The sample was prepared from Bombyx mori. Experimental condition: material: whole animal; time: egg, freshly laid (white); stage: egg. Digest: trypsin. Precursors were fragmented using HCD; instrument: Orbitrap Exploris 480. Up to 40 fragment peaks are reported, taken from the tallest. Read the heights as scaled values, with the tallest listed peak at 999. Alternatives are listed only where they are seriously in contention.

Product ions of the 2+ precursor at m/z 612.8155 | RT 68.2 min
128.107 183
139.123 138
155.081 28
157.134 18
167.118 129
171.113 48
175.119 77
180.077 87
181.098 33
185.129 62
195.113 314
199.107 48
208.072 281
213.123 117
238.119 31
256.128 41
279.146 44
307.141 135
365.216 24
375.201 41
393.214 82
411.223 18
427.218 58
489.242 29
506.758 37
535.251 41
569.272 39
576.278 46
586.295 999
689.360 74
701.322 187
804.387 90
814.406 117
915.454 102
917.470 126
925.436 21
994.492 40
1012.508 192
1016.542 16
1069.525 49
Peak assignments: y5 (586.295), b2-H2O (195.113), y9 (1012.508), y6 (701.322), a1 (128.107), y7 (814.406), b2 (213.123), y8 (915.454), b4-H2O (393.214), y1 (175.119), a2 (185.129), internal-PTLD (427.218), y10 (1069.525), internal-PT (199.107), internal-PT-CO (171.113), internal-GPT (256.128), y9-H2O (994.492), y5-NH3 (569.272), y9++ (506.758), internal-PT-H2O (181.098), internal-GPT-H2O (238.119), y4 (489.242), internal-GP (155.081), b4 (411.223)
Ranking:
#1 (ac)-LGPTLDPANER (probable, 85%)
Modified residues: acetylation on the N-terminus
Elemental formula: C52H85N15O19
Monoisotopic mass: 1223.6146 Da
Precursor error: +1.5 ppm
Matched intensity: 69%
Bond coverage: 8 of 10
Order taken from the database: A8-E10